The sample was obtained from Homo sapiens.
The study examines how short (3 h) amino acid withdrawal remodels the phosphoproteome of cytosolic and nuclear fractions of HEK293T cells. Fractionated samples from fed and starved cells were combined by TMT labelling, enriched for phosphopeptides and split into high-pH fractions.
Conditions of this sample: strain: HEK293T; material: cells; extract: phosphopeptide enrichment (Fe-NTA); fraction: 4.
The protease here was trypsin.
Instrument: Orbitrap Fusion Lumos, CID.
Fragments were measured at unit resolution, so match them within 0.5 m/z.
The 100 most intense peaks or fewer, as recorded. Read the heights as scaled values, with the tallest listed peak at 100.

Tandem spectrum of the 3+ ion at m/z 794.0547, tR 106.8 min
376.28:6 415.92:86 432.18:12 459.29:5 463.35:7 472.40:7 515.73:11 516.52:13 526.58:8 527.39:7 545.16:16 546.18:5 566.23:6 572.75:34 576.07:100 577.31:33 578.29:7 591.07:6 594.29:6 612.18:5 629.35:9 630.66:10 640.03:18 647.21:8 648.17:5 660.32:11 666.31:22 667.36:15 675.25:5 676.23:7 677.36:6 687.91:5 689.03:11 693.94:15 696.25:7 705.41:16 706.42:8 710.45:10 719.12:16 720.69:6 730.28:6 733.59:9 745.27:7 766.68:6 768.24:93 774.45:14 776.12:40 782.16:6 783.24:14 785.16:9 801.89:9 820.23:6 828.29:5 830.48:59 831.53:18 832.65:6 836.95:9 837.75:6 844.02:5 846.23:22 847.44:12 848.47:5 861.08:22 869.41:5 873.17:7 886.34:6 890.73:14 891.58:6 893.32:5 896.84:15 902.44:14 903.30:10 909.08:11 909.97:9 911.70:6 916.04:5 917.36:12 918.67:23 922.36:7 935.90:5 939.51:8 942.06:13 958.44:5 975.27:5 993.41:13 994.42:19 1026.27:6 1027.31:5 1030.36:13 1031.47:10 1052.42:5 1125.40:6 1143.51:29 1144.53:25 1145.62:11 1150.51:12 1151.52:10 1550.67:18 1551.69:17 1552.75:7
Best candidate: (ac)-MEELDGEPTVT(ph)LIPGVNSK(tmt)
Reliability: 0.90
Other contenders: (ac)-MEELDGEPT(ph)VTLIPGVNSK(tmt) - 0.10
Chemical formula: C97[13C]4H168N22[15N]O38PS; Precursor mass error: -2.6 ppm; Backbone bonds with an ion: 9 of 18; Taxon: Homo sapiens; Order not shown by the fragments: M1-E3, G6-E7, P8-V10, T11-I13, P14-V16
Explained peaks (top candidate): y12++ = 768.24, y6++ = 415.92, y6 = 830.48, b13++ = 776.12, b10++ = 572.75, y3 = 577.31, b10 = 1143.51, b10 isotope = 1144.53, y15++ = 918.67, b7 = 846.23, y14++ = 861.08, b13 = 1550.67, y6 isotope = 831.53, b13 isotope = 1551.69, b4 = 545.16, b16++ = 902.44, b3 = 432.18, b12-H2O++ or y11-H2O++ = 710.45, y2 = 463.35, y3 isotope = 578.29, y1 = 376.28, y15-H3PO4++ = 869.41, b4 isotope = 546.18, b7-H2O = 828.29